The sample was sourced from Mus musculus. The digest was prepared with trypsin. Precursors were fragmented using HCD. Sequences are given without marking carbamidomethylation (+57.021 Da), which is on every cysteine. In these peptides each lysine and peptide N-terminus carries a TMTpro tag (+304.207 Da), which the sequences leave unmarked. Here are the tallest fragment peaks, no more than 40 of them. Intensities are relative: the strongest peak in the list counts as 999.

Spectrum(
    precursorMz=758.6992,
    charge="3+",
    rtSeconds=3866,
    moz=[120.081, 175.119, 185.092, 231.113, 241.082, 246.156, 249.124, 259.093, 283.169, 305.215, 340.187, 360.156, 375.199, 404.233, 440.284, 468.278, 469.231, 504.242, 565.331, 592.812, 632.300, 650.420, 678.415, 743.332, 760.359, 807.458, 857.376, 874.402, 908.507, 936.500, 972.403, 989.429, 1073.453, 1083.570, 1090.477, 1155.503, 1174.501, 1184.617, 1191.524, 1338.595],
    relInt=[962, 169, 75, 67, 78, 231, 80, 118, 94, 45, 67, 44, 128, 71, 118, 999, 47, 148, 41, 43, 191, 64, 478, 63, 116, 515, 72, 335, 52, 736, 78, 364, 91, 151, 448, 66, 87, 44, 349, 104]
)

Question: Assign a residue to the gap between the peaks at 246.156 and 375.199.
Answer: Subtraction gives 129.043, which matches the residue mass of glutamate (E) (129.043).

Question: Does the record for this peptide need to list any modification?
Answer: None to report.

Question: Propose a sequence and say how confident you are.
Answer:
#1 YPLEEFTTDNQQEEAR - 0.99

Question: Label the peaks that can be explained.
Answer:
120.081  Imm-F
175.119  y1
231.113  internal FT-H2O
241.082  internal EE-H2O
246.156  y2
249.124  internal FT
259.093  internal EE
305.215  intact tag
340.187  internal PLE
375.199  y3
440.284  a1
468.278  b1
469.231  internal PLEE
504.242  y4
565.331  b2
632.300  y5
650.420  a3
678.415  b3
743.332  y6-NH3
760.359  y6
807.458  b4
857.376  y7-NH3
874.402  y7
908.507  a5
936.500  b5
972.403  y8-NH3
989.429  y8
1073.453  y9-NH3
1083.570  b6
1090.477  y9
1174.501  y10-NH3
1184.617  b7
1191.524  y10
1338.595  y11

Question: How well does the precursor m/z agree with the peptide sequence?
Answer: The calculated m/z comes out at 758.6997, for an error of -0.7 ppm.